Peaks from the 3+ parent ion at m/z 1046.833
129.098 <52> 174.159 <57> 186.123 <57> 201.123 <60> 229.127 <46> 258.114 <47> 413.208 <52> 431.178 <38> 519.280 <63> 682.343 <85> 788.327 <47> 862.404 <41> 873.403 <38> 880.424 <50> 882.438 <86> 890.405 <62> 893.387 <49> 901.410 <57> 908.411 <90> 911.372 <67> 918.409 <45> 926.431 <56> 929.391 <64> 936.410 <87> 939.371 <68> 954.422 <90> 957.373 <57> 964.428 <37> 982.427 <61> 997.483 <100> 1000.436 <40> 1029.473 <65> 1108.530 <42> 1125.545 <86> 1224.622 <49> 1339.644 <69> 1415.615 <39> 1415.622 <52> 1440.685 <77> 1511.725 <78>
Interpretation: EVSDVEELQEQELVATDVQDSLYGDLSK
Estimated probability: 90%
Formula: C133H212N32O55 | Calculated mass: 3137.4776 Da | Explained intensity: 40% | Cleavages seen: 13 of 27 | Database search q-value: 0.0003 | Residues whose order the peaks leave open: E1-D4, V5-E7, E10-E12, L13-V14, D20-L22, G24-K28
Annotated peaks: 997.483 (y9), 1125.545 (y10), 682.343 (y6), 1511.725 (y14), 1440.685 (y13), 1339.644 (y12), 1029.473 (b9), 519.280 (y5), 201.123 (a2), 901.410 (b8), 1224.622 (y11), 788.327 (b7), 1108.530 (y10-NH3), 1415.615 (b12), 431.178 (b4)

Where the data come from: Enzymatic digestion was performed using trypsin.